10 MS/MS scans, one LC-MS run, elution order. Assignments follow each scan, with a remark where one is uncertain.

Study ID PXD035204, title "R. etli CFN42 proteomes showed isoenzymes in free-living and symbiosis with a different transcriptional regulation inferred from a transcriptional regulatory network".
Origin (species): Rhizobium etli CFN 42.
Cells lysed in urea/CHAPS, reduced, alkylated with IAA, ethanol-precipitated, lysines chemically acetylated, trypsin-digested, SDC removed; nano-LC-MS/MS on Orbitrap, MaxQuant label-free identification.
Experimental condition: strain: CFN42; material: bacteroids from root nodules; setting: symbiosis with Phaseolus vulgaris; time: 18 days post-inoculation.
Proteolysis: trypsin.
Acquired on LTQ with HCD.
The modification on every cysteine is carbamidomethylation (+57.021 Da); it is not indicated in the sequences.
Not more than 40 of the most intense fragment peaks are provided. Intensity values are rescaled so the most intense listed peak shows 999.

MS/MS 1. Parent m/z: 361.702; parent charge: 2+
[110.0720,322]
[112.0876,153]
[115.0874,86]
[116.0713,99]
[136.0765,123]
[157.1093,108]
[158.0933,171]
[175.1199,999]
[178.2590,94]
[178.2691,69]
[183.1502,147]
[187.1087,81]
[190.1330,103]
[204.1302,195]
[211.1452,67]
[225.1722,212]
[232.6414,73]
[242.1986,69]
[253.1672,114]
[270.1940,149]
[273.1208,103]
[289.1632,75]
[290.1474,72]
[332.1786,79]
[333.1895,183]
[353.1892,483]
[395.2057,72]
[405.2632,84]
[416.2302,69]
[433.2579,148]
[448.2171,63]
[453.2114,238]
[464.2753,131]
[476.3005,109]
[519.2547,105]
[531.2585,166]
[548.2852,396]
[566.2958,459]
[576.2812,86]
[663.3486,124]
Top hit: unassigned

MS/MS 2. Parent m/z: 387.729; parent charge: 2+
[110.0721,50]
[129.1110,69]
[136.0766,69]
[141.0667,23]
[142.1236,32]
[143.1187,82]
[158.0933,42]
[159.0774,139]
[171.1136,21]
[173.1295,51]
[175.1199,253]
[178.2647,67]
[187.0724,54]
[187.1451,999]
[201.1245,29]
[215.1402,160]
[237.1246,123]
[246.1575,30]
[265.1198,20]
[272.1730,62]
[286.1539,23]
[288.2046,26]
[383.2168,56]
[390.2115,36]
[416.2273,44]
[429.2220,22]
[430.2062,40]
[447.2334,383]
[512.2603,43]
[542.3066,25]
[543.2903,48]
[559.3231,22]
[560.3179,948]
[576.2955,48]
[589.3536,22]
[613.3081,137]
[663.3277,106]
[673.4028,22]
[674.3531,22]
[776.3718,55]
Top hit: TIIGSQR
Match confidence: 0.90
Elemental formula: C32H59N11O11 | Bond coverage: 5 of 6 | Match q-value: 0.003 | Protein match: Probable oligopeptide ABC transporter, substrate-binding protein (RHE_PE00041, Q2K036) | Taxon: Rhizobium etli
Labelled peaks:
- a2, 187.1451
- y5, 560.3179
- y4, 447.2334
- y1, 175.1199
- b2, 215.1402
- internal IG-28, 143.1187
- y5-17, 543.2903
- y1-17, 158.0933
- y4-17, 430.2062
- y3, 390.2115
- y5-18, 542.3066
- y2-17, 286.1539
- y6, 673.4028
- y4-18, 429.2220
- internal IG, 171.1136

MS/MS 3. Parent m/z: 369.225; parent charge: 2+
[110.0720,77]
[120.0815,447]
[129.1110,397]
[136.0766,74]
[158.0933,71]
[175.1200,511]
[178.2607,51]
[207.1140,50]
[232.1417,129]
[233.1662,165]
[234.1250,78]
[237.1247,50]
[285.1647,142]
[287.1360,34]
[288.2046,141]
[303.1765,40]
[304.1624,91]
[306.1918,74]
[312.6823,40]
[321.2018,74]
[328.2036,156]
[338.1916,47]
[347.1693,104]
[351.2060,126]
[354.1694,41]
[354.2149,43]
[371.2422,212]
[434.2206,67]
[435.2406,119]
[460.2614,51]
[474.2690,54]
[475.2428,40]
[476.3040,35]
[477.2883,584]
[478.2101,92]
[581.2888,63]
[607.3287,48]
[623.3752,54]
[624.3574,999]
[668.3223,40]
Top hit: unassigned

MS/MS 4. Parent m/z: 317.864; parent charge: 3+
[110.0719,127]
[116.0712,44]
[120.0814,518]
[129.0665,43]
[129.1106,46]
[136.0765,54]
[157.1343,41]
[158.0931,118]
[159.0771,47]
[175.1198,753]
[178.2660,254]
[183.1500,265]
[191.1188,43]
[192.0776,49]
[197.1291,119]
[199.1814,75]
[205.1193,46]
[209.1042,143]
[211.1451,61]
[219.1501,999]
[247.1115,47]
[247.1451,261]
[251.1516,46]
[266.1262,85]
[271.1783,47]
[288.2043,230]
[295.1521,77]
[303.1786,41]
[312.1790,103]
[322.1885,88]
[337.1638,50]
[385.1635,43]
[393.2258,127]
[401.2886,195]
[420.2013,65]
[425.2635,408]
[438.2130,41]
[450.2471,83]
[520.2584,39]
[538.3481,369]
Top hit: AHGATLLIR
Match confidence: 0.98
Elemental formula: C42H74N14O11 | Bond coverage: 7 of 8 | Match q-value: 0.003 | Protein match: Phosphopantetheine adenylyltransferase (coaD, Q2K8D9) | Taxon: Rhizobium etli
Labelled peaks:
- y1, 175.1198
- y2, 288.2043
- y3, 401.2886
- b2, 209.1042
- Imm-H, 110.0719
- y1-17, 158.0931
- b3, 266.1262
- b5-18, 420.2013
- b4, 337.1638
- y2-17, 271.1783
- b5, 438.2130

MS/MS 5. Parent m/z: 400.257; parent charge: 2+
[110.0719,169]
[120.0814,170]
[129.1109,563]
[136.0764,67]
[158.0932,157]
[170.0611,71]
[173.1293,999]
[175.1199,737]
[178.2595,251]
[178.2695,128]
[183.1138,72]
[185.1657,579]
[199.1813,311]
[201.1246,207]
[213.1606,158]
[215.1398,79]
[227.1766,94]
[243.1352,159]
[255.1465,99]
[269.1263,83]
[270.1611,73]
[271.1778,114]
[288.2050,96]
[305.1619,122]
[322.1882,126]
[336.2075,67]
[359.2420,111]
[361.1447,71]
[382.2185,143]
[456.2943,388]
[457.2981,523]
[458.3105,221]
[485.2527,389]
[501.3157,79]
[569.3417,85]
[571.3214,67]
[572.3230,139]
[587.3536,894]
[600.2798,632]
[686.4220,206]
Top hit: LVEVALR
Match confidence: 0.95
Elemental formula: C36H66N10O10 | Bond coverage: 6 of 6 | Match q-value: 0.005 | Protein match: 4-hydroxy-3-methylbut-2-enyl diphosphate reductase (ispH, B3PSB9) | Taxon: Rhizobium etli
Labelled peaks:
- y5, 587.3536
- y1, 175.1199
- a2, 185.1657
- y4, 458.3105
- y6, 686.4220
- b2, 213.1606
- y1-17, 158.0932
- y2-17, 271.1778
- y3, 359.2420
- y2, 288.2050
- y5-18, 569.3417

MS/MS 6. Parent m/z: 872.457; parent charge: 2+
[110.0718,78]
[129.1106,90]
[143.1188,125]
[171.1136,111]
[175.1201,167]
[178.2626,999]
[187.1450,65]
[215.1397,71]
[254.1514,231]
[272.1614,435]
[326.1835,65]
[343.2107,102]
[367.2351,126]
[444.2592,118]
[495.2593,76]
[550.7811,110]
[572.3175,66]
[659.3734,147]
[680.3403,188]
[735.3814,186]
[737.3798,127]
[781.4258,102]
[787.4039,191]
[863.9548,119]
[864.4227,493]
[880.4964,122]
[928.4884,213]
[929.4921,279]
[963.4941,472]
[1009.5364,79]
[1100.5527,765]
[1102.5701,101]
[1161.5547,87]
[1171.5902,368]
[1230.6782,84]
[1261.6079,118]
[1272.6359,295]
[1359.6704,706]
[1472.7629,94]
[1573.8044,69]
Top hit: no confident match

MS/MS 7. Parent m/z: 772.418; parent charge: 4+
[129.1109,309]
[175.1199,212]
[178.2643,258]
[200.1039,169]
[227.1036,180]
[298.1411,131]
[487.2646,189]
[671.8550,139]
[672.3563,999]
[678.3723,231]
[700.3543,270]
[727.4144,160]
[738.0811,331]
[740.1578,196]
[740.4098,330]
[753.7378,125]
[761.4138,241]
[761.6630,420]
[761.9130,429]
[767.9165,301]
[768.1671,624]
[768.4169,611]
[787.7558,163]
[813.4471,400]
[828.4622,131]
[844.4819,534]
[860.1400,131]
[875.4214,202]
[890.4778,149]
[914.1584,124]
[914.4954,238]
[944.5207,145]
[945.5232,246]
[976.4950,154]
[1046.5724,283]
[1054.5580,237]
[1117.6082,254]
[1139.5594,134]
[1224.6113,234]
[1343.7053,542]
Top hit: ESLYRPEPAAERPIAVPRPETPPVSTAR
Match confidence: 0.90
Elemental formula: C136H220N40O42 | Bond coverage: 10 of 27 | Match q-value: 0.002 | Protein match: Hypothetical conserved protein (RHE_CH02327, Q2K7S9) | Taxon: Rhizobium etli
Labelled peaks:
- p-17(4+), 768.1671
- p-17(4+) 13C, 768.4169
- y16(2+), 844.4819
- y23(3+), 813.4471
- y21(3+), 738.0811
- y27(4+) 13C, 740.4098
- p-18(4+), 767.9165
- b12(2+), 700.3543
- b25(3+) 13C, 914.4954
- y10, 1054.5580
- b18(3+), 678.3723
- y1, 175.1199
- y27(4+), 740.1578
- y7, 727.4144
- b16(2+), 890.4778
- y8, 828.4622
- internal EPA, 298.1411
- b20(3+), 753.7378
- b25(3+), 914.1584

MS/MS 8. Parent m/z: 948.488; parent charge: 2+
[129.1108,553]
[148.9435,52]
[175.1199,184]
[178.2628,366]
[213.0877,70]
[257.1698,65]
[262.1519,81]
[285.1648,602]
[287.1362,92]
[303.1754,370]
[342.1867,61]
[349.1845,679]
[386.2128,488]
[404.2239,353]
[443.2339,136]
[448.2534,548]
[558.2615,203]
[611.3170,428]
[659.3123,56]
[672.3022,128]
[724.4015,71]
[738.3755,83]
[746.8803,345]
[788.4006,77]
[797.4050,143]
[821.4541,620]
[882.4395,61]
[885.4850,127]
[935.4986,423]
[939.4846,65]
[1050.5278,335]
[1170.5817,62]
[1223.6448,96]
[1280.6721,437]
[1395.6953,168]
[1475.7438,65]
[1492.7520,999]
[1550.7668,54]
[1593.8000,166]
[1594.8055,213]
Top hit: unassigned

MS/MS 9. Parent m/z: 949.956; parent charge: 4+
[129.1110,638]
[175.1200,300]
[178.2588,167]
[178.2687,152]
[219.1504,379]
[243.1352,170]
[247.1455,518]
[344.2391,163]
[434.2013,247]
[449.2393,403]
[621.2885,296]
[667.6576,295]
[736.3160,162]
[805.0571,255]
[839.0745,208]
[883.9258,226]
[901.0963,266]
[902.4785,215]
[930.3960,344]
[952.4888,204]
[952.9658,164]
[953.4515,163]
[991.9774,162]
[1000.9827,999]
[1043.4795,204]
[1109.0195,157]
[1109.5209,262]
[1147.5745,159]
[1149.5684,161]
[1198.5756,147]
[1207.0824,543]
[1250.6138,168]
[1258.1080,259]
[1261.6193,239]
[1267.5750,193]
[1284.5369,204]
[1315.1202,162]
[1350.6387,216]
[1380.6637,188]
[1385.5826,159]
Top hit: unknown

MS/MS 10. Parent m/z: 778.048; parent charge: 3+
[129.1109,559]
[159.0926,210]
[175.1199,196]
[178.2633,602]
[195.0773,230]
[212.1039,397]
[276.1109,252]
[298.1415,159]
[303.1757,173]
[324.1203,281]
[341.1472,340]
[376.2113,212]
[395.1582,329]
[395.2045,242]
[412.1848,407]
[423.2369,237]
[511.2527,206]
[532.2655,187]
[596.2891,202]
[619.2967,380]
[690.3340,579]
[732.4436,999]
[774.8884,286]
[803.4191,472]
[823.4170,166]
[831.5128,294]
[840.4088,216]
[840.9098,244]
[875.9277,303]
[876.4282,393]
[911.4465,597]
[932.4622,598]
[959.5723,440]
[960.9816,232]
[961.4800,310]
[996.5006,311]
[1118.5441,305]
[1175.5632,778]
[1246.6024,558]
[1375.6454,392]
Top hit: no reliable match